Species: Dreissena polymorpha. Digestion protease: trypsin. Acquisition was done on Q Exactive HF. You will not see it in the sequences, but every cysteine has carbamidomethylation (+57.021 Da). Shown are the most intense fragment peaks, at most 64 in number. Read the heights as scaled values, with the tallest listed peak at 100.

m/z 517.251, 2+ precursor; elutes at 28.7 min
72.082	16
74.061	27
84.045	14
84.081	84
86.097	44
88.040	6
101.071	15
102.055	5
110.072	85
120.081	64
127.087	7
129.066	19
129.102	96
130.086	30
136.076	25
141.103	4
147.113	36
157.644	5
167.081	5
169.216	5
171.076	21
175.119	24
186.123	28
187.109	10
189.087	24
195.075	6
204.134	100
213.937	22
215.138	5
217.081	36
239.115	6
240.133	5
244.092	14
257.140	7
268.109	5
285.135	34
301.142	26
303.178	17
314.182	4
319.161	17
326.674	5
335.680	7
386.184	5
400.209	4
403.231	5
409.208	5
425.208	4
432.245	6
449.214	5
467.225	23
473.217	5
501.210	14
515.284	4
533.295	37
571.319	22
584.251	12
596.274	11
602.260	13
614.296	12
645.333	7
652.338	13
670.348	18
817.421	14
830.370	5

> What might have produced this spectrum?
TDFHTLDGK
Match probability: 0.99

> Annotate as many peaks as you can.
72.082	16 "?"
74.061	27 "a1"
84.045	14 "?"
84.081	84 "immonium K-NH3"
86.097	44 "immonium L/I"
88.040	6 "immonium D"
101.071	15 "?"
102.055	5 "?"
110.072	85 "immonium H"
120.081	64 "immonium F"
127.087	7 "?"
129.066	19 "?"
129.102	96 "y1-H2O"
130.086	30 "y1-NH3"
136.076	25 "?"
141.103	4 "?"
147.113	36 "y1"
157.644	5 "?"
167.081	5 "?"
169.216	5 "?"
171.076	21 "?"
175.119	24 "?"
186.123	28 "y2-H2O"
187.109	10 "y2-NH3"
189.087	24 "a2"
195.075	6 "?"
204.134	100 "y2"
213.937	22 "?"
215.138	5 "internal-TL"
217.081	36 "b2"
239.115	6 "internal-HT"
240.133	5 "?"
244.092	14 "?"
257.140	7 "internal-FH-CO"
268.109	5 "?"
285.135	34 "internal-FH"
301.142	26 "?"
303.178	17 "?"
314.182	4 "?"
319.161	17 "y3"
326.674	5 "y6-H2O(2+)"
335.680	7 "y6(2+)"
386.184	5 "internal-FHT"
400.209	4 "y7-H2O(2+)"
403.231	5 "?"
409.208	5 "y7(2+)"
425.208	4 "?"
432.245	6 "y4"
449.214	5 "?"
467.225	23 "internal-HTLD"
473.217	5 "a4"
501.210	14 "b4"
515.284	4 "y5-H2O"
533.295	37 "y5"
571.319	22 "?"
584.251	12 "b5-H2O"
596.274	11 "?"
602.260	13 "b5"
614.296	12 "?"
645.333	7 "?"
652.338	13 "y6-H2O"
670.348	18 "y6"
817.421	14 "y7"
830.370	5 "b7"

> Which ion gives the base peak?
Peak m/z 204.134 -> y2: the last 2 residues (GK), charge 1+.